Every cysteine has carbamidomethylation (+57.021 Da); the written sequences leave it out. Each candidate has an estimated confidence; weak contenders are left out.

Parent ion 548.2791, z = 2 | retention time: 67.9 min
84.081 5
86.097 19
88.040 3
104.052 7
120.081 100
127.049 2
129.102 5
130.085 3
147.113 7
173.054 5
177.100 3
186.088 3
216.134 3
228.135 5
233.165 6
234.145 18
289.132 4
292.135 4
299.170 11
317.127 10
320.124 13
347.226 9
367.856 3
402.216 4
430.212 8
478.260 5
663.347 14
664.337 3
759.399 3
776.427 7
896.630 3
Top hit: DGFLNAMISK (99%)
Theoretical neutral mass: 1094.5430 Da; Error: +0.6 ppm; Intensity explained: 89%; Bonds covered: 7 of 9; Protein match: Cell shape-determining protein (SP_1548, A0A0H2UR15); Protein positions: 317-326; Order taken from the database: D1-G2, N5-A6
Fragment annotation: K-NH3 immonium (84.081) | L/I immonium (86.097) | a1 (88.040) | M immonium (104.052) | F immonium (120.081) | y1-H2O (129.102) | y1-NH3 (130.085) | y1 (147.113) | b2 (173.054) | int. NA (186.088) | y2-H2O (216.134) | y2 (234.145) | a3 (292.135) | int. LNA (299.170) | int. NAM (317.127) | b3 (320.124) | y3 (347.226) | int. LNAM (430.212) | y4 (478.260) | y6 (663.347) | y7-NH3 (759.399) | y7 (776.427)

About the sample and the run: Organism(s): Streptococcus pneumoniae TIGR4. Sample conditions: strain: TIGR4; material: purified 70S ribosome; genotype: wild type; extract: in-gel trypsin digest, three gel slices. The digest was prepared with trypsin. Acquired on Q Exactive HF.